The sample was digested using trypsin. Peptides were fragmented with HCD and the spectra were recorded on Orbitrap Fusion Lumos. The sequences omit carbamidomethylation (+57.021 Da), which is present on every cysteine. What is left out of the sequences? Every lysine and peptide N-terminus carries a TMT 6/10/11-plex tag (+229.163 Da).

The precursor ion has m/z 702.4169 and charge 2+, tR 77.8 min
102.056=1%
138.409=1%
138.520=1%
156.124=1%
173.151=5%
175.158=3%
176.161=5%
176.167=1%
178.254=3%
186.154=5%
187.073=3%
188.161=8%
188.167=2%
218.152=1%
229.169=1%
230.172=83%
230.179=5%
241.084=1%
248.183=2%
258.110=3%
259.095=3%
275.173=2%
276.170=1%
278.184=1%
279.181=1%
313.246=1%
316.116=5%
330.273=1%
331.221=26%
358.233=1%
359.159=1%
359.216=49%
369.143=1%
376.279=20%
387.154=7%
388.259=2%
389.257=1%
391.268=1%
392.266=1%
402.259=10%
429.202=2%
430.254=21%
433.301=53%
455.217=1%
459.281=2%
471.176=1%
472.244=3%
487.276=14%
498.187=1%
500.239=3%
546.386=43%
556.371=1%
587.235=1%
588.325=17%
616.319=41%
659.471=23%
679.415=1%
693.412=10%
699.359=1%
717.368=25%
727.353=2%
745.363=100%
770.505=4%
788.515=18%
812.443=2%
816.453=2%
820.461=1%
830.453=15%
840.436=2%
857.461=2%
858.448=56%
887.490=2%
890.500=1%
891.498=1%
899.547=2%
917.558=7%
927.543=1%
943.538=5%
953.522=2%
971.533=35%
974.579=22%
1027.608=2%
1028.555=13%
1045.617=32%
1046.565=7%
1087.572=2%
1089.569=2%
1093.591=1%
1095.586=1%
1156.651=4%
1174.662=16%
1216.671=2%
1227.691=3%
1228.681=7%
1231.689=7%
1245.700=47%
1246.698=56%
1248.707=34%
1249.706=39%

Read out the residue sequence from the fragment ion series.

For precursor m/z 702.4169 and charge 2+: neutral mass 1402.819 Da.

The y-ion series, read from the C-terminus, with a start of 19.018 (water plus a proton):
y1 376.279: +357.261 = K(+229.16)
y2 433.301: +57.022 = G
y3 546.386: +113.085 = L/I
y4 659.471: +113.085 = L/I
y5 788.515: +129.044 = E
y6 917.558: +129.043 = E
y7 974.579: +57.021 = G
y8 1045.617: +71.038 = A
Gap between the last y ion and the whole peptide (MH+): 358.21 = E with the terminal +229.16

b fragments, read from the N-terminus, starting with one proton (1.007):
b1 359.216: +358.209 = E with the terminal +229.16
b2 430.254: +71.038 = A
b3 487.276: +57.022 = G
b4 616.319: +129.043 = E
b5 745.363: +129.044 = E
b6 858.448: +113.085 = L/I
b7 971.533: +113.085 = L/I
b8 1028.555: +57.022 = G
(MH+ - H2O) less the final b ion: 357.26 = K(+229.16)

So the match is EAGEEILGK, and its mass works out to 1402.807 Da. The masses do not tell L from I, so that choice is not read from the ladders.

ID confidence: 0.99
Annotation: {"376.279": "y1", "433.301": "y2", "546.386": "y3", "659.471": "y4", "788.515": "y5", "917.558": "y6", "459.281": "y6^2", "974.579": "y7", "1045.617": "y8", "359.216": "b1", "430.254": "b2", "487.276": "b3", "616.319": "b4", "745.363": "b5", "858.448": "b6", "971.533": "b7", "1028.555": "b8", "770.505": "y5-H2O", "899.547": "y6-H2O", "1027.608": "y8-H2O", "727.353": "b5-H2O", "840.436": "b6-H2O", "953.522": "b7-H2O", "331.221": "a1", "402.259": "a2", "588.325": "a4", "717.368": "a5", "830.453": "a6", "943.538": "a7", "693.412": "precursor-H2O^2", "187.073": "int(GE)", "241.084": "int(EE-H2O)", "258.110": "int(AGE)", "259.095": "int(EE)", "316.116": "int(GEE)", "387.154": "int(AGEE)", "429.202": "int(GEEI)", "102.056": "imm. E", "230.172": "cleaved tag"}